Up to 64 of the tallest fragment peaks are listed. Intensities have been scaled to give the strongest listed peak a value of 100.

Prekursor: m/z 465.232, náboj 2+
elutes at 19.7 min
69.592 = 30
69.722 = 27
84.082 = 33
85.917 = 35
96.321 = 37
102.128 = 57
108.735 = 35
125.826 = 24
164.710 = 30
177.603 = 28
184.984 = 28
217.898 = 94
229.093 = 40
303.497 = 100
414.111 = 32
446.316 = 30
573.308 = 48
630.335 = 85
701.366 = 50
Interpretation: NNAGGNNLR, highly likely, 90%
Mods: none
Molecular formula: C35H60N16O14
Calculated monoisotopic mass: 928.4475 Da
Matched intensity: 27%
Backbone bonds with an ion: 3 of 8
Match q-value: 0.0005
From protein: AT27578p (rin, Q9VFT4)
Neutral mass: 928.449 Da
Stretches of unproven order: G5-R9
Peak labels:
ion	m/z
y6	630.335
y7	701.366
y5	573.308
b2	229.093

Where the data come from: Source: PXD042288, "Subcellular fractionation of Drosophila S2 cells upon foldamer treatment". The sample originates from Drosophila melanogaster. The sample: material: cultured cells; medium: Schneider's Drosophila medium; time: 48 h. The digest was prepared with trypsin. The instrument in this experiment was Q Exactive HF; ions were fragmented by HCD.